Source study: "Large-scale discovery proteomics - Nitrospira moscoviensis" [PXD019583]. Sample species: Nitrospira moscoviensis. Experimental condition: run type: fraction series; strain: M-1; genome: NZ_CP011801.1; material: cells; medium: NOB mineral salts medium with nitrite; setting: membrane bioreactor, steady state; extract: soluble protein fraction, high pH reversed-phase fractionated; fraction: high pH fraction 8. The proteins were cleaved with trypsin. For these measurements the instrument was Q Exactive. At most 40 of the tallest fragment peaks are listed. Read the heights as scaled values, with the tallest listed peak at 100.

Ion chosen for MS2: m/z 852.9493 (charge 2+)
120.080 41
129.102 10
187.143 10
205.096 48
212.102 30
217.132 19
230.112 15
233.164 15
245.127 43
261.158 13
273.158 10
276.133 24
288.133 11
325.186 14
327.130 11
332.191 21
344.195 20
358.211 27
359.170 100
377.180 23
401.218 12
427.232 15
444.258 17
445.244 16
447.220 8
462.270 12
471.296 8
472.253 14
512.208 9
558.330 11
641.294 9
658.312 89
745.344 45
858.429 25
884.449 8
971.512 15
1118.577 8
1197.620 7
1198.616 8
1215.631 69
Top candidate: FGATIPFILSPNDGQK (near certain)
Formula: C79H121N19O23; Monoisotopic mass: 1703.8883 Da; Precursor error: -2.5 ppm; Intensity explained: 83%; Cleavages seen: 11 of 15; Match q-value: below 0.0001; Protein match: Putative NHL repeat protein (NITMOv2_1342, A0A0K2G9Z7); Position in protein: 616-631; Protein's organism: Nitrospira moscoviensis; Order taken from the database: F1-G2, P11-N12, G14-K16
Peak labels: 120.080 (imm. F), 129.102 (y1-H2O), 205.096 (b2), 212.102 (int(PN)), 217.132 (int(PF-CO)), 230.112 (int(GAT)), 233.164 (int(FI-CO)), 245.127 (int(PF)), 261.158 (int(FI)), 276.133 (b3), 327.130 (int(PND)), 332.191 (y3), 358.211 (int(IPF)), 359.170 (b4-H2O), 377.180 (b4), 447.220 (y4), 471.296 (int(IPFI)), 472.253 (b5-H2O), 512.208 (int(PNDGQ)), 558.330 (int(PFILS)), 658.312 (y6), 745.344 (y7), 858.429 (y8), 971.512 (y9), 1118.577 (y10), 1197.620 (y11-H2O), 1198.616 (y11-H2O 13C), 1215.631 (y11)